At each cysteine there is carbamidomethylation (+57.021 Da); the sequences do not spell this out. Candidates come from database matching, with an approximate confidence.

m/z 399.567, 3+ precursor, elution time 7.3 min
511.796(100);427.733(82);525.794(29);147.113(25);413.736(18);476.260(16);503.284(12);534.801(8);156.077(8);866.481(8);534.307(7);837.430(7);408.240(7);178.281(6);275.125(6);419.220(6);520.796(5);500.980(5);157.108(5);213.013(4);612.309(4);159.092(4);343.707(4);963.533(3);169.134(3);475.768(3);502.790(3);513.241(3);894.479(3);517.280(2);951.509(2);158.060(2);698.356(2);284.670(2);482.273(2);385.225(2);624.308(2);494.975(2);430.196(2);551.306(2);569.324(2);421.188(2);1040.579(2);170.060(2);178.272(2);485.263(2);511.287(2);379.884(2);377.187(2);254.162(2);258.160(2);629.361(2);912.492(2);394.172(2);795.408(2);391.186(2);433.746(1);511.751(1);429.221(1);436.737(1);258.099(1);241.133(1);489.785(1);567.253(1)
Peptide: RPSARTQGPVK
Confidence: 0.99
Runners-up: none found
Modified residues: none | Theoretical neutral mass: 1195.6786 Da | Bond coverage: 6 of 10 | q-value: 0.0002 | Protein match: Protein transport protein Sec16A (SEC16A, O15027) | Position in protein: 707-717 | Species: Homo sapiens
Labelled peaks:
| m/z | ion |
|---|---|
| 147.11 | y1 |
| 629.36 | y6 |
| 1040.58 | y10 |
| 520.80 | y10++ |
| 254.16 | b2 |
| 284.67 | b5++ |
| 427.73 | b8++ |
| 951.51 | b9 |
| 476.26 | b9++ |
| 525.79 | b10++ |
| 511.29 | y5-NH3 |
| 551.31 | b5-NH3 |
| 837.43 | b8-NH3 |
| 419.22 | b8-NH3++ |
| 517.28 | b10-NH3++ |

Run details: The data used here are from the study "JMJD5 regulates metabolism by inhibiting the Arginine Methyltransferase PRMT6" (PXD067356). Species in the dataset: Homo sapiens and Mus musculus. Experimental condition: genotype: JMJD5 wild type. The digesting enzyme was trypsin. Data were collected with HCD fragmentation on Orbitrap Fusion Lumos.